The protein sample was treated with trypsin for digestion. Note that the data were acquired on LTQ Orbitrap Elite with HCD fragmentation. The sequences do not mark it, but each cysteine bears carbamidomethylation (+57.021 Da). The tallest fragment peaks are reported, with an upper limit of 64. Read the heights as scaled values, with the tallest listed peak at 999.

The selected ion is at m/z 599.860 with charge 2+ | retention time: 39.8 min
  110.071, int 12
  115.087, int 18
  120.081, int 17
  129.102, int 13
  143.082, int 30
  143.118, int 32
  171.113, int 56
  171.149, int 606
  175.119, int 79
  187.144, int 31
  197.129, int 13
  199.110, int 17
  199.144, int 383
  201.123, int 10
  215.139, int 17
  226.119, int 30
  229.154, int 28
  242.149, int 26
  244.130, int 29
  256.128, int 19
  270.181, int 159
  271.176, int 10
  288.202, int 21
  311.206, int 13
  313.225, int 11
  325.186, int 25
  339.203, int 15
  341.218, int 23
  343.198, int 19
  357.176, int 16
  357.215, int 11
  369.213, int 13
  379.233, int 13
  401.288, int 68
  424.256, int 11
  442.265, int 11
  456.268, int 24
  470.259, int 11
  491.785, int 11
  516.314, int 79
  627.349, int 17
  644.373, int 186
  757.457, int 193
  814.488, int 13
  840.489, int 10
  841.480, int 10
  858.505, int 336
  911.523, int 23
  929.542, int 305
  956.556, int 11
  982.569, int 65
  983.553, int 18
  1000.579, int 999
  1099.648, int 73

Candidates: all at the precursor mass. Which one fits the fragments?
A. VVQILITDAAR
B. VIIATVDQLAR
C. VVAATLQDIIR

Answer: C

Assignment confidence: confident, 99%
Labelled peaks: 115.087 int. AA-28 | 143.082 int. AA | 143.118 int. VA-28 | 171.113 int. VA | 171.149 a2 | 175.119 y1 | 187.144 int. TL-28 | 197.129 int. TL-18 | 199.144 b2 | 215.139 int. TL | 226.119 int. AAT-18 | 242.149 int. LQ | 244.130 int. AAT | 270.181 b3 | 271.176 y2-17 | 288.202 y2 | 313.225 a4 | 325.186 int. TLQ-18 | 341.218 b4 | 343.198 int. TLQ | 357.176 int. LQD | 357.215 int. AATL | 379.233 y6^2+ | 401.288 y3 | 424.256 b5-18 | 442.265 b5 | 456.268 y8-18^2+ | 470.259 int. LQDI | 491.785 y9-18^2+ | 516.314 y4 | 627.349 y5-17 | 644.373 y5 | 757.457 y6 | 840.489 y7-18 | 841.480 y7-17 | 858.505 y7 | 911.523 b9 | 929.542 y8 | 982.569 y9-18 | 983.553 y9-17 | 1000.579 y9 | 1099.648 y10